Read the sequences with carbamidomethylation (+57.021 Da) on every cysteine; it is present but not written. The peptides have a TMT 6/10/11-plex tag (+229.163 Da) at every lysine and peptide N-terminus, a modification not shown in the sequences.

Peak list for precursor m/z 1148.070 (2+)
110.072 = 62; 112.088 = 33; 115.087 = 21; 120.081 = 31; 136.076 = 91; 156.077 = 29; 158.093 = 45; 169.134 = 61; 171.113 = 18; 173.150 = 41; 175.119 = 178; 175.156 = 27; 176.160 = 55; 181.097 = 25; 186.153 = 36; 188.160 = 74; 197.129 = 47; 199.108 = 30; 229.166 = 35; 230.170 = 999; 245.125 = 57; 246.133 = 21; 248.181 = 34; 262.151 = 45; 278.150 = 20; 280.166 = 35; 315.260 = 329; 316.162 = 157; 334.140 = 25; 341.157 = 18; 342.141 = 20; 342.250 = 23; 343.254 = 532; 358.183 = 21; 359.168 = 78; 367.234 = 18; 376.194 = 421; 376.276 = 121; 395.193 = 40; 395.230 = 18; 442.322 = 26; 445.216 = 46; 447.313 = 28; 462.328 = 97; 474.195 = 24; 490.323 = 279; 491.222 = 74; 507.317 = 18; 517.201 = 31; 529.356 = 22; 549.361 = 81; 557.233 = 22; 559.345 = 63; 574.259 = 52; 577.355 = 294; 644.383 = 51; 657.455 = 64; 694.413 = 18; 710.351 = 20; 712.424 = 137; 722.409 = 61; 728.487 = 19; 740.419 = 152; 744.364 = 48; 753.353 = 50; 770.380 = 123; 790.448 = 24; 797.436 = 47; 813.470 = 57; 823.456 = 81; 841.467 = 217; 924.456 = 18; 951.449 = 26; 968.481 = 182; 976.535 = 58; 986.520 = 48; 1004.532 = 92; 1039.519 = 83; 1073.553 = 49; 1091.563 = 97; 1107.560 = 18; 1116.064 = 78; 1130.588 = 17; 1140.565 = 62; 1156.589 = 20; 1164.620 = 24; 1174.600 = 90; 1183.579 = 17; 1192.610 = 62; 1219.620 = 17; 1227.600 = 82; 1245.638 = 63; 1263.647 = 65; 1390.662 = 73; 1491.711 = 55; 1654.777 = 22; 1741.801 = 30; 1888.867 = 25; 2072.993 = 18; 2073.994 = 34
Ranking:
1) LFSYTYSTAPTPVM[Oxidation]DNSR 99%
Molecular formula: C99[13C]4H156N23[15N]O33S; Calculated mass: 2294.1092 Da; Intensity explained: 79%; Bonds covered: 13 of 17; Measured neutral mass: 2294.125 Da
Fragment matches:
imm(R-NH3) 112.088
imm(F) 120.081
imm(Y) 136.076
y1-NH3 158.093
PV-CO internal 169.134
PT-CO internal 171.113
y1 175.119
PT-H2O internal 181.097
PV internal 197.129
PT internal 199.108
whole tag 230.170
y2-NH3 245.125
y2 262.151
a1 315.260
b1 343.254
y3-H2O 358.183
y3-NH3 359.168
y3 376.194
PTPV internal 395.230
a2 462.328
y4-NH3 474.195
b2 490.323
y4 491.222
a3 549.361
b3-H2O 559.345
y5-CH4SO 574.259
b3 577.355
a4 712.424
b4-H2O 722.409
b4 740.419
y7-CH4SO 770.380
a5 813.470
b5-H2O 823.456
b5 841.467
y9-CH4SO 968.481
a6 976.535
b6-H2O 986.520
b6 1004.532
y10-CH4SO 1039.519
b7-H2O 1073.553
b7 1091.563
prec-CH4SO 2+ 1116.064
y11-CH4SO 1140.565
a8 1164.620
b8-H2O 1174.600
b8 1192.610
y12-CH4SO 1227.600
b9-H2O 1245.638
b9 1263.647
y13-CH4SO 1390.662
y14-CH4SO 1491.711
y15-CH4SO 1654.777
y16-CH4SO 1741.801
y17-CH4SO 1888.867

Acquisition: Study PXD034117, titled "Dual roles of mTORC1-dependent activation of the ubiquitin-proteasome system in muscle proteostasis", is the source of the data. Material from Mus musculus was analysed. Conditions of this sample: material: skeletal muscle. Proteins were cut into peptides with trypsin. Note that the instrument was Q Exactive HF.